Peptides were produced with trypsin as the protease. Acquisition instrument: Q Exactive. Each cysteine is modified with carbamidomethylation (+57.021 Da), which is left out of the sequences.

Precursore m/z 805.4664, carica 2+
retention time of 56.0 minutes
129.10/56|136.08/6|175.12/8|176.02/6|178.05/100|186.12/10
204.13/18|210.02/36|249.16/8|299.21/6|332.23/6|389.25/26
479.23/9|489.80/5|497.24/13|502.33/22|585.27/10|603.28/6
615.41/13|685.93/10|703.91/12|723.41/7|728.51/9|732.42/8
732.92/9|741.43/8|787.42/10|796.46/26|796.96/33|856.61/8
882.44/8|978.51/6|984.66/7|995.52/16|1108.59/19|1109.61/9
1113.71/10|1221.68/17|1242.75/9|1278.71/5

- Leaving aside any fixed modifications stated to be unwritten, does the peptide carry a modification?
  Yes. On the peptide: cyclisation to pyroglutamate on the N-terminus.

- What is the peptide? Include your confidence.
  (pyro)-QQKEEQKIILGKGK
Match confidence: 0.99

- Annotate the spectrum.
  129.10 → y1-H2O
186.12 → y2-H2O
204.13 → y2
299.21 → internal LGK
332.23 → y3
389.25 → y4
479.23 → b4-H2O
497.24 → b4
502.33 → y5
615.41 → y6
685.93 → y12^2+
703.91 → b12^2+
723.41 → b13-H2O^2+
728.51 → y7
732.42 → b13^2+
741.43 → y13-NH3^2+
796.46 → precursor-H2O^2+
796.96 → precursor-NH3^2+
856.61 → y8
882.44 → b7
984.66 → y9
995.52 → b8
1108.59 → b9
1113.71 → y10
1221.68 → b10
1242.75 → y11
1278.71 → b11